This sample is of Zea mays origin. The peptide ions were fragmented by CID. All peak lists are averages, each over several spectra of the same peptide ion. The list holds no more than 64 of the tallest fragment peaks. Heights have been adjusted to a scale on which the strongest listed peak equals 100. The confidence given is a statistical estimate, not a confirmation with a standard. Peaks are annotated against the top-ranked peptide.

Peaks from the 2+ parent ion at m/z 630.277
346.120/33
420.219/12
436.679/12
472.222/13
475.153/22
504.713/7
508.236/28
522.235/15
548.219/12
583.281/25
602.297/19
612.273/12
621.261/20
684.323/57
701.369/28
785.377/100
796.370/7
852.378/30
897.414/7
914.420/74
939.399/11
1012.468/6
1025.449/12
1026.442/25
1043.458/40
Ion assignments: 420.219 -> y4; 583.281 -> y5 +Y; 684.323 -> y6 +T; 785.377 -> y7 +T; 914.420 -> y8 +E; 1043.458 -> y9 +E; 522.235 -> y9 2+; 346.120 -> b3 +DTE; 475.153 -> b4 +E; 897.414 -> y8-NH3; 1025.449 -> y9-H2O; 1026.442 -> y9-NH3; 621.261 -> parent-H2O 2+
Hits:
#1 DTEETTYAAMK (firm)
Elemental formula: C52H82N12O22S; Explained intensity: 70%; Order not fixed by the main ion series: D1-T2, A8-K11